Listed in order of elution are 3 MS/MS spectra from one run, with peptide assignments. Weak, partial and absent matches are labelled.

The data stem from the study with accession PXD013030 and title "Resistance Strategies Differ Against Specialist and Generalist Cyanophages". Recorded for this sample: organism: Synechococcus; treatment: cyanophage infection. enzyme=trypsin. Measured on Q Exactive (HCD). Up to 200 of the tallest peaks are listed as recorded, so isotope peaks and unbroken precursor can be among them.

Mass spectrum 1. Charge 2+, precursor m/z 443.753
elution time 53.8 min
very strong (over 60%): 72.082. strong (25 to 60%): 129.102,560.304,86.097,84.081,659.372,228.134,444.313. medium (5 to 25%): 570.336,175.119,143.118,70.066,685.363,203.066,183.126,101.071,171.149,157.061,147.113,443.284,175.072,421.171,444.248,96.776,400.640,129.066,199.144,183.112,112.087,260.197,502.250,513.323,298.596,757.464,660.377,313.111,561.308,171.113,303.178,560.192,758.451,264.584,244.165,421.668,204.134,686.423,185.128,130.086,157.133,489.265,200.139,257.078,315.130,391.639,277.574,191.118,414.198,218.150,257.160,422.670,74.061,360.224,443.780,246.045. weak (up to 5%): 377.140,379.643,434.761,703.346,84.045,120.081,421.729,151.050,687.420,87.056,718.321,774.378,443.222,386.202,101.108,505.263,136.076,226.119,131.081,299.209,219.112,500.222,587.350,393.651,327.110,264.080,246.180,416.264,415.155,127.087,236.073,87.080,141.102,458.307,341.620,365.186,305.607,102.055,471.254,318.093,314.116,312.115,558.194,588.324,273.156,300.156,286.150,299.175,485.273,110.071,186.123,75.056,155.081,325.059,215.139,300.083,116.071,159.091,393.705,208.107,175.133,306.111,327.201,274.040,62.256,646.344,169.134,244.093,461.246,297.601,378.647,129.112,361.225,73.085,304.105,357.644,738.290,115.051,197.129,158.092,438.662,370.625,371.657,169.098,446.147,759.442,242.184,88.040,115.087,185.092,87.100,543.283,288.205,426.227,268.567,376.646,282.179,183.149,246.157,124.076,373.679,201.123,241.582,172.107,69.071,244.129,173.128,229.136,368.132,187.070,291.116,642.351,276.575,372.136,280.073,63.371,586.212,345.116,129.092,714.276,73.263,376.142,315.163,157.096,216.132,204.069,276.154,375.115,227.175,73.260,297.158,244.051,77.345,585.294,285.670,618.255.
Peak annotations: 147.113 = y1 +K, 246.180 = y2 +V, 659.372 = y6, 228.134 = b2 +QV, 299.175 = b3 +A, 129.102 = y1-H2O, 130.086 = y1-NH3, 285.670 = y5-H2O 2+, 642.351 = y6-NH3, 101.071 = a1, 200.139 = a2, 414.198 = AQVD internal, 72.082 = immonium V, 84.045 = immonium Q-NH3, 84.081 = immonium K-NH3, 88.040 = immonium D, 101.108 = immonium K, 73.085 = immonium V 13C, 229.136 = b2 13C, 660.377 = y6 13C
First choice: QVAQVDVK 0.60; or another sequence or form 0.40
Probable second peptide in the scan: SDDGPLQR, charge 2, m/z 444.21; its peaks: 175.119 = y1, 203.066 = b2, 303.178 = y2, 318.093 = b3, 375.115 = b4, 416.264 = y3, 570.336 = y5, 685.363 = y6

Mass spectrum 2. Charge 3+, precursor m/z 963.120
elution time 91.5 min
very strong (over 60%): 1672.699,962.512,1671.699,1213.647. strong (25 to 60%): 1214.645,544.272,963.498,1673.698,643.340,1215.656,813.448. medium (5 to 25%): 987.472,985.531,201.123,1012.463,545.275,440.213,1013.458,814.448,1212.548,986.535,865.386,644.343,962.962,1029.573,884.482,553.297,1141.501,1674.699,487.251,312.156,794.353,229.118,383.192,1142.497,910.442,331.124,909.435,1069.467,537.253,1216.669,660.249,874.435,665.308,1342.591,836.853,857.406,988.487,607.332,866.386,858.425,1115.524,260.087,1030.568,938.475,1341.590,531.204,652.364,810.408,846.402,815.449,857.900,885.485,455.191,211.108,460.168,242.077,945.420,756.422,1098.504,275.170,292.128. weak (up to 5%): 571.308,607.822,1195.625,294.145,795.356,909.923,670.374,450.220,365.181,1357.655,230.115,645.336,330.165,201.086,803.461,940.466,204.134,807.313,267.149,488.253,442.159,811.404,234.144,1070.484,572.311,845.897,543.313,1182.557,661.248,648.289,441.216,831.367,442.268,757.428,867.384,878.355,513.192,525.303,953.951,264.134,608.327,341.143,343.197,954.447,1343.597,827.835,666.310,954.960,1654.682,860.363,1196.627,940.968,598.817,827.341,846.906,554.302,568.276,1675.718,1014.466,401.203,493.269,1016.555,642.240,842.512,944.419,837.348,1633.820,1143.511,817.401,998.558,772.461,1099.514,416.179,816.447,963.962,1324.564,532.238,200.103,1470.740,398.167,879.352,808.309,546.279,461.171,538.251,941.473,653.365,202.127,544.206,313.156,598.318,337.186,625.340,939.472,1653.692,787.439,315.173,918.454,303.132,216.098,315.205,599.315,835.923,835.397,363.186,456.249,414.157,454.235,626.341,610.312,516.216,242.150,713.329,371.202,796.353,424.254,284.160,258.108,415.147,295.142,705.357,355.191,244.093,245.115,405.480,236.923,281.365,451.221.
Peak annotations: no assignments
First choice: no peptide assigned

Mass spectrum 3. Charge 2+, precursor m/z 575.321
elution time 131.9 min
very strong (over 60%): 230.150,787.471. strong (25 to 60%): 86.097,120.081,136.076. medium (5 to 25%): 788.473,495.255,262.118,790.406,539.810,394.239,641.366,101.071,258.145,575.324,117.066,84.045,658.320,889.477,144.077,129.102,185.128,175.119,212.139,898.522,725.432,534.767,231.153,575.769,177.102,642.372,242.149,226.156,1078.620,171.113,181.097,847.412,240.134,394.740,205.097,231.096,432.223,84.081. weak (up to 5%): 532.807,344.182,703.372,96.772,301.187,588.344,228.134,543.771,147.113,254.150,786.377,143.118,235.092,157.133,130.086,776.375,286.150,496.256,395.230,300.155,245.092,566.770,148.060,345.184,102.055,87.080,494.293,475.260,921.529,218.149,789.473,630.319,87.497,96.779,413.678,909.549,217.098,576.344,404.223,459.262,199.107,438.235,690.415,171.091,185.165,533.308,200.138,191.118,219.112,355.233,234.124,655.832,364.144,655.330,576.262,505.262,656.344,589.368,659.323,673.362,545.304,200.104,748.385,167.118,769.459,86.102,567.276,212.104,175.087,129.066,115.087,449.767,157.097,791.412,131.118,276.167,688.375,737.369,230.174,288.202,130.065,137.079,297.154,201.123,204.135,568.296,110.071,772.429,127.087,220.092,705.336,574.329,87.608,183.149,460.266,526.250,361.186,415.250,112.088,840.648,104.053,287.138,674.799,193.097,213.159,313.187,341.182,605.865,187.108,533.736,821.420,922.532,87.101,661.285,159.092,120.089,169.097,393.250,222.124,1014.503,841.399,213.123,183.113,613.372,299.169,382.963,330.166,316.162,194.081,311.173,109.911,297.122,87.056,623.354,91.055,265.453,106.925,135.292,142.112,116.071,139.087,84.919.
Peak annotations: no assignments
First choice: no confident match